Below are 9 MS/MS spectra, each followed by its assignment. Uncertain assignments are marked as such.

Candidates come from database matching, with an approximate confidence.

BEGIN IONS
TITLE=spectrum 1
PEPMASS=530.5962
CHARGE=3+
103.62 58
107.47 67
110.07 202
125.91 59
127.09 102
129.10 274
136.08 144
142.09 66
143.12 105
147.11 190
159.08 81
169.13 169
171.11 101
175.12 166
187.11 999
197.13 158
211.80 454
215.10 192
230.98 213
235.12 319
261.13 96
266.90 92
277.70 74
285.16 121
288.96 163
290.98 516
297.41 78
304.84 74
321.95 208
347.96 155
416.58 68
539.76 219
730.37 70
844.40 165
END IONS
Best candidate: unassigned

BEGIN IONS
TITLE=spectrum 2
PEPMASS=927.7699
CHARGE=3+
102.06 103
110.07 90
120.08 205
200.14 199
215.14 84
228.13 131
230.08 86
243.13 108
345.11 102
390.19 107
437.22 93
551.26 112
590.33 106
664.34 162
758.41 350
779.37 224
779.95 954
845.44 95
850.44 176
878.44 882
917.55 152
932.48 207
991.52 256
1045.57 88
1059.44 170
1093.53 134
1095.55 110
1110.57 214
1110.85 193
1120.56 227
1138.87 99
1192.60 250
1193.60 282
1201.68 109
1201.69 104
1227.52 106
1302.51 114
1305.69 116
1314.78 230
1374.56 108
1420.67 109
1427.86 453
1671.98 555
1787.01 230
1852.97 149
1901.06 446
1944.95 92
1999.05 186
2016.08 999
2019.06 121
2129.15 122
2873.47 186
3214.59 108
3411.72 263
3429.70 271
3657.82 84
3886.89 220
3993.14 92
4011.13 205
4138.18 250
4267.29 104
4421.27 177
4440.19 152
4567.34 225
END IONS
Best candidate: NIPIAGAAGDQQSALFGQAC[+71.0371]FEEGMGK
Estimated probability: 60%
Fragment assignments: 102.06 = E immonium; 120.08 = F immonium; 200.14 = a2; 228.13 = b2; 1227.52 = y11; 1374.56 = y12

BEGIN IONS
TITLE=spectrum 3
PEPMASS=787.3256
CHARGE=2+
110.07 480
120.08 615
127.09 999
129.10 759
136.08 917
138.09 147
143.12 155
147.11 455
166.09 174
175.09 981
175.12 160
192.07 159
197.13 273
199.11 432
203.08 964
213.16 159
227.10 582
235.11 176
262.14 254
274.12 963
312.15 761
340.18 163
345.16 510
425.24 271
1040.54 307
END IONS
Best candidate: unknown

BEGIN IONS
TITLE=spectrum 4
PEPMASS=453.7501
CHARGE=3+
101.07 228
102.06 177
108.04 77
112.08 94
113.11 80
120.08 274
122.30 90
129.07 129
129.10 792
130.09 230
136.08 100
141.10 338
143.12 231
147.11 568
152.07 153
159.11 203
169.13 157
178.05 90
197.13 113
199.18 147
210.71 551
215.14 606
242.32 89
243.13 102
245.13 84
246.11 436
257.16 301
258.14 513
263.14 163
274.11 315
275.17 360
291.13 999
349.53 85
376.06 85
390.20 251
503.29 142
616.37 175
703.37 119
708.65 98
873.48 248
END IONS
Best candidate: not identified

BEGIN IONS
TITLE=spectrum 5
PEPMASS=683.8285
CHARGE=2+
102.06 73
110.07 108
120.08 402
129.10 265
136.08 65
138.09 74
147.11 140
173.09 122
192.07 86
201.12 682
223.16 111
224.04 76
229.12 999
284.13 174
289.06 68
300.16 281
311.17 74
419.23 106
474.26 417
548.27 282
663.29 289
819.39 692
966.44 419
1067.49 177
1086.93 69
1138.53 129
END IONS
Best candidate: no reliable match

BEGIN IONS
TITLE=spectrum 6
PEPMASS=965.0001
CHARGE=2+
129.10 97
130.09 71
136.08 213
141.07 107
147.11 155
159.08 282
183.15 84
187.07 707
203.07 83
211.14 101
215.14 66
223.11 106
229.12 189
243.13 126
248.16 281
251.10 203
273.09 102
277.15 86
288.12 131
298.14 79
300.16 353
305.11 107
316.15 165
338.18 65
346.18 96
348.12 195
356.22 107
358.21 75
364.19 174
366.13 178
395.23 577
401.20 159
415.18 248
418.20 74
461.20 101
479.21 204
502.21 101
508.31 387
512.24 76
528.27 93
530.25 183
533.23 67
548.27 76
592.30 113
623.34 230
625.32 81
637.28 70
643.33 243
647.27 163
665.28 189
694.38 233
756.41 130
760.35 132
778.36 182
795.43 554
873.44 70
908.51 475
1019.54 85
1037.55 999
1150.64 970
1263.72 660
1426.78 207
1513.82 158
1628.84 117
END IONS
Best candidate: unassigned

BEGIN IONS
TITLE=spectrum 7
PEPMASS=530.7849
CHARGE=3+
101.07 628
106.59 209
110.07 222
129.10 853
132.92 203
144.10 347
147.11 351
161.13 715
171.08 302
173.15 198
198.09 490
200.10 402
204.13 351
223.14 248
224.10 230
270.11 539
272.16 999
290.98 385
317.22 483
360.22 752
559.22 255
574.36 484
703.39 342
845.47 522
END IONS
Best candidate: unknown

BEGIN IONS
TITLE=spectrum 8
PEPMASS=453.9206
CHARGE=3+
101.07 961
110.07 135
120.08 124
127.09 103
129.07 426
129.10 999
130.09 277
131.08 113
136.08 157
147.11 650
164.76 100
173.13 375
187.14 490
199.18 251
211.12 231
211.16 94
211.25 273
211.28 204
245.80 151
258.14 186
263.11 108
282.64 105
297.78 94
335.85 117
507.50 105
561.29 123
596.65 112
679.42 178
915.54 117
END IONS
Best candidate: not identified

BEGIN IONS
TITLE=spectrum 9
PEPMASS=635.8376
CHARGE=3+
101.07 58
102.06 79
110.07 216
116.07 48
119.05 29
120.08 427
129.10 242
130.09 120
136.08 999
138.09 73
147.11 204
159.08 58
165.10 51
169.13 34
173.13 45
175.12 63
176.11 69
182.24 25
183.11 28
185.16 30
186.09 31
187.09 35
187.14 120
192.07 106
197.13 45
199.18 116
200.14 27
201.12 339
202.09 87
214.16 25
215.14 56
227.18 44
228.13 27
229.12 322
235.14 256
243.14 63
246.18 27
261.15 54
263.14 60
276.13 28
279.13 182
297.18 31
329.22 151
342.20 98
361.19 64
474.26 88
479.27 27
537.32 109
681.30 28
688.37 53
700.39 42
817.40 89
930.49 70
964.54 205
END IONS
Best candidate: unidentified

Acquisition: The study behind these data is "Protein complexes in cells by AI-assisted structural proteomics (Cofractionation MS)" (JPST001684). The sample material stems from Bacillus subtilis subsp. subtilis str. 168. Digestion protease: trypsin. Source instrument: Q Exactive.